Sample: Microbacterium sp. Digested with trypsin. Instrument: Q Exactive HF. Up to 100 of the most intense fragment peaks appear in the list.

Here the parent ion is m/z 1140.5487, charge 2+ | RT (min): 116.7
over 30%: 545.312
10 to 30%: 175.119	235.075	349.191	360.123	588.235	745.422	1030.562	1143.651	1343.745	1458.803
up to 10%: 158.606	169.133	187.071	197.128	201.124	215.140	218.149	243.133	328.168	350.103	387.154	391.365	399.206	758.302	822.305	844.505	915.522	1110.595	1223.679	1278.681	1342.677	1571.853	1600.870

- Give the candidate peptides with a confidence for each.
  M[+15.9949]SDPDM[+15.9949]IDSIIDAVSIPVMAK (firm, 99%)

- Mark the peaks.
  - y5, 545.312
- y3, 349.191
- int PDM[+15.9949]ID, 588.235
- y11, 1143.651
- y10, 1030.562
- y7, 745.422
- b2, 235.075
- int PDM[+15.9949], 360.123
- y14, 1458.803
- y13, 1343.745
- int PVMA, 399.206
- int PV, 197.128
- b7, 822.305
- b3, 350.103
- y9, 915.522
- y15, 1571.853
- int PVM, 328.168
- int PV-28, 169.133
- int DA, 187.071
- b7-64, 758.302
- y8, 844.505
- y2-17, 201.124
- y2, 218.149

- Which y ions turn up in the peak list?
  y2, y3, y5, y7, y8, y9, y10, y11, y13, y14 and y15.